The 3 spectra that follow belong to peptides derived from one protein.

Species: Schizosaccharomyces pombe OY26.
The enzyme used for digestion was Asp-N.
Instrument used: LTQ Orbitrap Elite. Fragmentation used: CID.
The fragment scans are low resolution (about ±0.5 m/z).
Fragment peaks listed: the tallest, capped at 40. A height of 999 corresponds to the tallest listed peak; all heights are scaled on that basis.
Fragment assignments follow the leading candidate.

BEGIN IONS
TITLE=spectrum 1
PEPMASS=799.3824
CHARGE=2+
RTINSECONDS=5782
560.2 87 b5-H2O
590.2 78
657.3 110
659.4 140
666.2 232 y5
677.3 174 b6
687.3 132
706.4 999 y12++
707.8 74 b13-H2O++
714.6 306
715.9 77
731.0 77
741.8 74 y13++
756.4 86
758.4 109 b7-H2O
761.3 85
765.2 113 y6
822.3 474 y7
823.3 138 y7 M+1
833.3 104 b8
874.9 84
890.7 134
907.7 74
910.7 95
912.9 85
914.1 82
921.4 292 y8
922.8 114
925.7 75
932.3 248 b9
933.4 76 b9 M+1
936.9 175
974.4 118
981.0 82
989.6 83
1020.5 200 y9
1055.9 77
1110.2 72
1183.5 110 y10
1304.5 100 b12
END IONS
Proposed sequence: DAPMYVVGVNEEKF
Confidence in the match: 99%
Alternative assignments: none in contention

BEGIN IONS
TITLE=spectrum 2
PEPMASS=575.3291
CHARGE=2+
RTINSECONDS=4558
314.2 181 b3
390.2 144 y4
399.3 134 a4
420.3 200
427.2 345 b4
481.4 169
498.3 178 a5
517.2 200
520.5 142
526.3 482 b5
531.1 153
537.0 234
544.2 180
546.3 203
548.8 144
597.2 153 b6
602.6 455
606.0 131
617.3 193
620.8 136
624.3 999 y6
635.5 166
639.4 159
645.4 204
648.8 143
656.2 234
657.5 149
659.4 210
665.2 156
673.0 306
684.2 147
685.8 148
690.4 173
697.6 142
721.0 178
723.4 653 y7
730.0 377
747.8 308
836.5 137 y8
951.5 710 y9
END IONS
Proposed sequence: VVDLVAYTAAK
Confidence in the match: 99%
Alternative assignments: none in contention

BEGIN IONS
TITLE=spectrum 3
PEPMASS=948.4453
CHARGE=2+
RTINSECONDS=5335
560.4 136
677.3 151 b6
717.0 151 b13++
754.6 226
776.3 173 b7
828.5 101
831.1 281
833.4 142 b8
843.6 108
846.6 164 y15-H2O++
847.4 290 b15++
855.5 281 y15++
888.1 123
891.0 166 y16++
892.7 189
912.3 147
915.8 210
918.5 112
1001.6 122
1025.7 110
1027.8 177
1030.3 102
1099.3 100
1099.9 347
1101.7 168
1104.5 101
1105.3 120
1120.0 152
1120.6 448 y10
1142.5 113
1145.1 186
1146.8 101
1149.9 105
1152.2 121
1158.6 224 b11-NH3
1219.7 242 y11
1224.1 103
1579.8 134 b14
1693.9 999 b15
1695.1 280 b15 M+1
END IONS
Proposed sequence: DAPMYVVGVNEEKFNPS
Confidence in the match: 99%
Alternative assignments: none in contention

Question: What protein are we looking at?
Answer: Glyceraldehyde-3-phosphate dehydrogenase 1 (tdh1, P78958).

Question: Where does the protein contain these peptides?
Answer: DAPMYVVGVNEEKF (127-140), DAPMYVVGVNEEKFNPS (127-143), VVDLVAYTAAK (324-334).

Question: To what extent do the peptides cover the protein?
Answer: They cover 28 of 336 residues (8%).